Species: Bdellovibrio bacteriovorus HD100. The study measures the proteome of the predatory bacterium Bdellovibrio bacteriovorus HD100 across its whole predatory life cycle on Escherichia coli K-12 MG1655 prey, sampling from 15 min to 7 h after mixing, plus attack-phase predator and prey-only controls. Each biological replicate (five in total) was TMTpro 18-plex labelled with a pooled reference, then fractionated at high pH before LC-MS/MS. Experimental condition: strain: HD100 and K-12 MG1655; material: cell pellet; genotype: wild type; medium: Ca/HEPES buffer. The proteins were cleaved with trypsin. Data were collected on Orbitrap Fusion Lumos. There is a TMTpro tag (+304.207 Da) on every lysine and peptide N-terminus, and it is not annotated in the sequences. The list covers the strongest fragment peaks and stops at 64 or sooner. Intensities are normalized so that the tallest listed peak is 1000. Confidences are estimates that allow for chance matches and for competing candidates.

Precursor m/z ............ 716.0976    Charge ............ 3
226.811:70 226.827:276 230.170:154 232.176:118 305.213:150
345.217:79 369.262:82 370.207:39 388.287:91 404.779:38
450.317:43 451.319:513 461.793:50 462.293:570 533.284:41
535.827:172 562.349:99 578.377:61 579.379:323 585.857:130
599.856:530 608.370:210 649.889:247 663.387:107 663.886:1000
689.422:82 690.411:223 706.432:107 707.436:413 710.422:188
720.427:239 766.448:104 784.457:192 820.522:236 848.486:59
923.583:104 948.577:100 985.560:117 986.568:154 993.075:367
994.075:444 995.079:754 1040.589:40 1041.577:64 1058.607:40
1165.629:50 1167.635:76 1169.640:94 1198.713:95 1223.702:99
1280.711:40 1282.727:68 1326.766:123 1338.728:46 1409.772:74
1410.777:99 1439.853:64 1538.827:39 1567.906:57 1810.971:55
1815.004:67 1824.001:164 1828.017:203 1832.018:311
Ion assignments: 305.213 whole tag | 369.262 b1++ | 370.207 internal QQI | 404.779 b2++ | 451.319 y1 | 462.293 b3++ | 535.827 b4++ | 562.349 y2-NH3 | 579.379 y2 | 599.856 b5++ | 663.886 b6++ | 689.422 y3-H2O | 690.411 y3-NH3 | 707.436 y3 | 710.422 precursor-NH3+++ | 720.427 b7++ | 784.457 b8++ | 820.522 y4 | 848.486 b9++ | 923.583 b3 | 948.577 y5 | 1198.713 b5 | 1223.702 y7 | 1326.766 b6 | 1338.728 y8 | 1409.772 y9 | 1410.777 y9 iso1 | 1439.853 b7 | 1567.906 b8
ID: KADFQQIQQK
How sure: near certain, 99%
Runners-up: nothing close
Modifications: only the fixed ones | Chemical formula: C78[13C]21H163N19[15N]6O26 | Theoretical neutral mass: 2145.2728 Da | Precursor error: -0.8 ppm | Cleavages seen: 9 of 9 | From protein: Adventurous gliding motility protein U (Bd2374, Q6MKL4) | Position in protein: 540-549 | Protein's organism: Bdellovibrio bacteriovorus | Neutral mass: 2145.271 Da | Order taken from the database: none